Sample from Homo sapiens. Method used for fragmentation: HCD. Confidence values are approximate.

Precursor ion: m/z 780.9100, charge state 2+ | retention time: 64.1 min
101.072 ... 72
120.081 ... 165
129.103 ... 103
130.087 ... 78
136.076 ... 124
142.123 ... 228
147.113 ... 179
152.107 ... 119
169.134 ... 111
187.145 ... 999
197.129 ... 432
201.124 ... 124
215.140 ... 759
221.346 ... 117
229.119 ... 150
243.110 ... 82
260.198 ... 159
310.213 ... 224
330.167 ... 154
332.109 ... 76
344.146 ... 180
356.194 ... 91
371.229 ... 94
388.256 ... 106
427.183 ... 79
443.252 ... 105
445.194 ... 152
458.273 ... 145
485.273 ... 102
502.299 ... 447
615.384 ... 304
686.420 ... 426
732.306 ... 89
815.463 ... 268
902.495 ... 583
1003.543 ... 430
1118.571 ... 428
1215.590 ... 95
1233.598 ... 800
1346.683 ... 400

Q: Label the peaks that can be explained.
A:
147.11 → y1 +K
260.20 → y2 +L
388.26 → y3 +Q
502.30 → y4 +N
615.38 → y5 +L
686.42 → y6 +A
815.46 → y7 +E
902.50 → y8 +S
1003.54 → y9 +T
1118.57 → y10 +D
1233.60 → y11 +D
1346.68 → y12 +L
215.14 → b2 +LT
443.25 → b4 +LD
129.10 → y1-H2O
130.09 → y1-NH3
371.23 → y3-NH3
485.27 → y4-NH3
1215.59 → y11-H2O
197.13 → b2-H2O
310.21 → b3-H2O
187.15 → a2
201.12 → int. LD-CO
229.12 → int. LD
243.11 → int. NQ
330.17 → int. TLD
332.11 → int. DDT
344.15 → int. LDD
356.19 → int. LNQ
445.19 → int. TLDD
101.07 → immonium Q

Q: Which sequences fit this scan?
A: LTLDDTSEALNQLK
Assignment confidence: 99%

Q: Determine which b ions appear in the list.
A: b2 and b4.

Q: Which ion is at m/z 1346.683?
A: The annotation at m/z 1346.683 is y12, which stands for the last 12 residues (LDDTSEALNQLK), charge 1+.

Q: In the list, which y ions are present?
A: y1, y2, y3, y4, y5, y6, y7, y8, y9, y10, y11 and y12.

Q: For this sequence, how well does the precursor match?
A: The computed m/z is 780.9094; the error is therefore +0.8 ppm.